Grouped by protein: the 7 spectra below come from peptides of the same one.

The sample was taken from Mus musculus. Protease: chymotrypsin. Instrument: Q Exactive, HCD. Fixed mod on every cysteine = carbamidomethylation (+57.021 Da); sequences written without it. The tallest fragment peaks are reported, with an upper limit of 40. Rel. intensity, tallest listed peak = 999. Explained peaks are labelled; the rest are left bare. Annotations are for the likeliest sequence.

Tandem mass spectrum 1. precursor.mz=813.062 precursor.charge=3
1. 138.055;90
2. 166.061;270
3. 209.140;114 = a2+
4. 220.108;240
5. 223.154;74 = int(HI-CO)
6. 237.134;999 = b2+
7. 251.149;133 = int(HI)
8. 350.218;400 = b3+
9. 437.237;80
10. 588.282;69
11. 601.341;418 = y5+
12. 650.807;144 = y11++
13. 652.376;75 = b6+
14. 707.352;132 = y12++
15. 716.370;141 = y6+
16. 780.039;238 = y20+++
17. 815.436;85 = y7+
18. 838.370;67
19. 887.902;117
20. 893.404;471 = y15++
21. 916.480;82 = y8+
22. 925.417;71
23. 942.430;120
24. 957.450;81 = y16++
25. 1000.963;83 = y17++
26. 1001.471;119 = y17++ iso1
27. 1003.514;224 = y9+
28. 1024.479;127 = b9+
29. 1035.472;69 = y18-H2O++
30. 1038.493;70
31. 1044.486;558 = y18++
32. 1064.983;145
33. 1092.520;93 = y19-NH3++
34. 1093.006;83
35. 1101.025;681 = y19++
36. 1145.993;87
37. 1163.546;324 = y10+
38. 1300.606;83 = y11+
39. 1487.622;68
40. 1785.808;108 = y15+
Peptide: VHISSKPCDLHCSTVDGQRQL (prob. 99%)

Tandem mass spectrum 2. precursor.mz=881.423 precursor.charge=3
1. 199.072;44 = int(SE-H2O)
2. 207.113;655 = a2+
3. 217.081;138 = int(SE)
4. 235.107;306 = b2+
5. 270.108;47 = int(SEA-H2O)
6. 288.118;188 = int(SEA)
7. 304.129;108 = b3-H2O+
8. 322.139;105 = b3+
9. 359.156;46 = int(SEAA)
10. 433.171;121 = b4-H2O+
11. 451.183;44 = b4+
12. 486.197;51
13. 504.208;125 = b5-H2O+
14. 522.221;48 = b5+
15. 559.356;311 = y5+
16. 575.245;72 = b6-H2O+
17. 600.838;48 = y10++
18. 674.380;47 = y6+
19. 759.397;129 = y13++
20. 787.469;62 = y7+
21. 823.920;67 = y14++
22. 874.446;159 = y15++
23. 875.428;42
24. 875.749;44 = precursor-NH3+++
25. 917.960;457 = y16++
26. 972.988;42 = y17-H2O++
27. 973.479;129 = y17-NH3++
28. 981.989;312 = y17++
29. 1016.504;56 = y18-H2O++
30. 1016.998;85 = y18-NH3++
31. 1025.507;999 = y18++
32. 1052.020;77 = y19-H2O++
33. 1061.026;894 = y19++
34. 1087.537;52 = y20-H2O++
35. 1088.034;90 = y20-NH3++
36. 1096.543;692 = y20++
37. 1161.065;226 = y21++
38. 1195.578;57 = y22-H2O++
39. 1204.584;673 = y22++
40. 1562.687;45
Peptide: SFSEAASQSTESTERQELDSARLL (prob. 99%)

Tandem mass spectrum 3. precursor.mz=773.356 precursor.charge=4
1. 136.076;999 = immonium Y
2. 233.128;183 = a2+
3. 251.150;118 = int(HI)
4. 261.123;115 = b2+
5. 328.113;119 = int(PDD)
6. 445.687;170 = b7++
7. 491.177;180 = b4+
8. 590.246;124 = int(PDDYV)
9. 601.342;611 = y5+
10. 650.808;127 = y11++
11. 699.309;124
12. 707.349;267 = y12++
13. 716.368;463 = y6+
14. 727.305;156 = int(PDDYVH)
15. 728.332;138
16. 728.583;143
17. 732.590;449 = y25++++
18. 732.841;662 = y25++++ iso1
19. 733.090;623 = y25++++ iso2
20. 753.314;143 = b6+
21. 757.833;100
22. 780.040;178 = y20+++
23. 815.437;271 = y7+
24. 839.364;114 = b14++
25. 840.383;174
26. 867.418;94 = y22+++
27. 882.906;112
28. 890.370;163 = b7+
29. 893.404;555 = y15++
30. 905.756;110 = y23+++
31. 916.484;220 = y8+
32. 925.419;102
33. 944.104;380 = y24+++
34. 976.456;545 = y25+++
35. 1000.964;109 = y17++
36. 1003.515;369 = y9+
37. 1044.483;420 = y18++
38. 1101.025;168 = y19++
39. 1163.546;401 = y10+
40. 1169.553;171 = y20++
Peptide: YPDDYVHISSKPCDLHCSTVDGQRQL (prob. 99%)

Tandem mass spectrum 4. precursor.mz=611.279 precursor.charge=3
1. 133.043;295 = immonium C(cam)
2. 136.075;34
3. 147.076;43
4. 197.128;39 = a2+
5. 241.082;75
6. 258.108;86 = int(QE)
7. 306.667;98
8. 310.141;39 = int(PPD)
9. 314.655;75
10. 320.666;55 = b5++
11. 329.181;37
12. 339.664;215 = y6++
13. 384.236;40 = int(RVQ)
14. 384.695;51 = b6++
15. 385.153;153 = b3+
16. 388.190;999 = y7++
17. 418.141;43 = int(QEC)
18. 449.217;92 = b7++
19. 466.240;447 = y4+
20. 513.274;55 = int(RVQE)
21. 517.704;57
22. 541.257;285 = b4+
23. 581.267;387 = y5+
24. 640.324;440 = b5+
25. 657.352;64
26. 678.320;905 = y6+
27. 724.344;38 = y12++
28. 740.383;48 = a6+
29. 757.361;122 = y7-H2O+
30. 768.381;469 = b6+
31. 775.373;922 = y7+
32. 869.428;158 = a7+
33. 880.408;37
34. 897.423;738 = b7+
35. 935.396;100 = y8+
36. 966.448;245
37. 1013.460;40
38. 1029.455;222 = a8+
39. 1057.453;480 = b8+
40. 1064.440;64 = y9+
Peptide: [-17.0265]-QLCRVQECPPDGRSF (prob. 99%)

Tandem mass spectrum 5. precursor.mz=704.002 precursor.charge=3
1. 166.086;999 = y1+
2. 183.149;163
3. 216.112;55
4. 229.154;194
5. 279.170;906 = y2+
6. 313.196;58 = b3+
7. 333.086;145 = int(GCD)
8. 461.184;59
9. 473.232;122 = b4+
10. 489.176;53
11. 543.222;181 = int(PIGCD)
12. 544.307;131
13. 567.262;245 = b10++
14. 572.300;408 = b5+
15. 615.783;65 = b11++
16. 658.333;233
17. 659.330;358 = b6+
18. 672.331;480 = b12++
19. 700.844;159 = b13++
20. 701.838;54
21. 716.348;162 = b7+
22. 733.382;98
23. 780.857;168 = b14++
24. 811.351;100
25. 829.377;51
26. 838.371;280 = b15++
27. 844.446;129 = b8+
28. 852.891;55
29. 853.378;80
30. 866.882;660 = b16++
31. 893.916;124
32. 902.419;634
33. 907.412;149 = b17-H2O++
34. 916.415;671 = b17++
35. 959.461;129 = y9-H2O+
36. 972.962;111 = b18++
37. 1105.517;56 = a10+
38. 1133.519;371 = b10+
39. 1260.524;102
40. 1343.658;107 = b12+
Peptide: RGVCVSGKCEPIGCDGVLF (prob. 99%)

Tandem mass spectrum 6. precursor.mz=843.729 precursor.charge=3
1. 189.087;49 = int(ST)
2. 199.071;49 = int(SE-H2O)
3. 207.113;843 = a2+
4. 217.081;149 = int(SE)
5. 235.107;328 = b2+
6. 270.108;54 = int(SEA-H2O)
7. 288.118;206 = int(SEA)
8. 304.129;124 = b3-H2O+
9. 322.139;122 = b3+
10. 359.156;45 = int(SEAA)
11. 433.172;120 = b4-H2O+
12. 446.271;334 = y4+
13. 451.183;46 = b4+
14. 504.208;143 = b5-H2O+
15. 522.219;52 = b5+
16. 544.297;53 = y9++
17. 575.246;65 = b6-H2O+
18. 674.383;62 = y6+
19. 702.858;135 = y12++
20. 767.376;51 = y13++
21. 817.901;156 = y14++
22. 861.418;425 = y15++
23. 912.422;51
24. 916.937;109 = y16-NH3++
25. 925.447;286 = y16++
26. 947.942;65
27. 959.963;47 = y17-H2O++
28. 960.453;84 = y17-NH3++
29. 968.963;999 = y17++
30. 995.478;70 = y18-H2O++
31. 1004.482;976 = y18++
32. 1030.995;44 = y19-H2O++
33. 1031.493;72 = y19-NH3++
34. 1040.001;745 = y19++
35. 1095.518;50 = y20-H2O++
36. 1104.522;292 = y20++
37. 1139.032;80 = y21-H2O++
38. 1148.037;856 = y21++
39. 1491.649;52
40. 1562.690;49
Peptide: SFSEAASQSTESTERQELDSARL (prob. 99%)

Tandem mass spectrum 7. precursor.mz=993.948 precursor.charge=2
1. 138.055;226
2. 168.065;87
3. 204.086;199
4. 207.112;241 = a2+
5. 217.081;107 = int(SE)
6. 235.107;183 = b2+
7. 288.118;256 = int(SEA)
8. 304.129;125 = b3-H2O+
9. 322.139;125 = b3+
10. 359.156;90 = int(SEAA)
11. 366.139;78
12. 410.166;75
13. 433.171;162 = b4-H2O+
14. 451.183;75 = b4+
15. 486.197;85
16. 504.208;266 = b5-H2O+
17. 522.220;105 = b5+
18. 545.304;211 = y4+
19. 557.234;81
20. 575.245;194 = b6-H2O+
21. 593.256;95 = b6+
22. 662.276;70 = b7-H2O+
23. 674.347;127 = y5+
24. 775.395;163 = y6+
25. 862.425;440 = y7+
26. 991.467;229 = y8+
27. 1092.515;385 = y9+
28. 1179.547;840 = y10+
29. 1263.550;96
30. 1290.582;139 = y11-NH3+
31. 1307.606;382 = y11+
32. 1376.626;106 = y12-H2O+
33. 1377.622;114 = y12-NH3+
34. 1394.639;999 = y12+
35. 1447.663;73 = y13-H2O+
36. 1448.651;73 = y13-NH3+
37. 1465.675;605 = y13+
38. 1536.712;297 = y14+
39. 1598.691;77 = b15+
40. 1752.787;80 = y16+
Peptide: SFSEAASQSTESTERQEL (prob. 99%)

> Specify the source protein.
ADAMTS-like protein 2 (Adamtsl2, Q7TSK7).

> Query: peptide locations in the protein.
QLCRVQECPPDGRSF (98-112), YPDDYVHISSKPCDLHCSTVDGQRQL (136-161), VHISSKPCDLHCSTVDGQRQL (141-161), RGVCVSGKCEPIGCDGVLF (177-195), SFSEAASQSTESTERQEL (345-362), SFSEAASQSTESTERQELDSARL (345-367), SFSEAASQSTESTERQELDSARLL (345-368).

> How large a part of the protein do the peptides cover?
They account for 84 of the protein's 957 residues (9%).